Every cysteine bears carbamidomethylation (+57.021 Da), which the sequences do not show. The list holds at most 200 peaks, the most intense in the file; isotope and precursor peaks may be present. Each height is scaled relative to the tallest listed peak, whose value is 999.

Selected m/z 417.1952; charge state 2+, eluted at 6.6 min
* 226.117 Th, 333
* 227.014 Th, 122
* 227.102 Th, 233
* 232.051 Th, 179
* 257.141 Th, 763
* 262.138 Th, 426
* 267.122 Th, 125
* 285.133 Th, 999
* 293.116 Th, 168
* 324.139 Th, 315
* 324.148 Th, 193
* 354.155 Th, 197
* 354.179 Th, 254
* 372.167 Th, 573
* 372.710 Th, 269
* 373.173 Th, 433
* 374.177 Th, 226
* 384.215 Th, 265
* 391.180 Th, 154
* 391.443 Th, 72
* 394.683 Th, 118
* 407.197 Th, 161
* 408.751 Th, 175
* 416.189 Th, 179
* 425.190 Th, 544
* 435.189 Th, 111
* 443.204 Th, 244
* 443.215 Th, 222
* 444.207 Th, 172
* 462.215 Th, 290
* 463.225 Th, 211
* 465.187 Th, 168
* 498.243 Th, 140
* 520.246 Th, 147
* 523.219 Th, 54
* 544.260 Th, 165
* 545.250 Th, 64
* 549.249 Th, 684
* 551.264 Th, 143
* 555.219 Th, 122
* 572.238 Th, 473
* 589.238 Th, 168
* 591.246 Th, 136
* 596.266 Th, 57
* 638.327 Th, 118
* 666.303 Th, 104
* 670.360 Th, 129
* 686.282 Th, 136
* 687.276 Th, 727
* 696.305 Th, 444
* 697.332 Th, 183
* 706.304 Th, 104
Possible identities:
- HFSAEDK (0.99)
Mods: none; Calculated mass: 832.3715 Da; Precursor error: +5.2 ppm; Intensity explained: 57%; Cleavages seen: 6 of 6; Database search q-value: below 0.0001; From protein: Transposase (CCNA_00661, A0A0H3C6B3); Order not fixed by the main ion series: none
Fragment annotation: a2 = 257.141 | y2 = 262.138 | b2-H2O = 267.122 | b2 = 285.133 | b3-H2O = 354.155 | b3 = 372.167 | y3-H2O = 373.173 | y3-H2O M+1 = 374.177 | y3 = 391.180 | b4-H2O = 425.190 | b4 = 443.204 | y4-H2O = 444.207 | y4 = 462.215 | y5 = 549.249 | b5 = 572.238 | b6 = 687.276 | y6 = 696.305

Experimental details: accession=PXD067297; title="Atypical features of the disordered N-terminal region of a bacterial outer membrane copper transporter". Material from Caulobacter vibrioides NA1000 was analysed. Sample details: strain: NA1000; medium: PYE. Peptides were produced with trypsin as the protease. Data acquired on timsTOF Pro.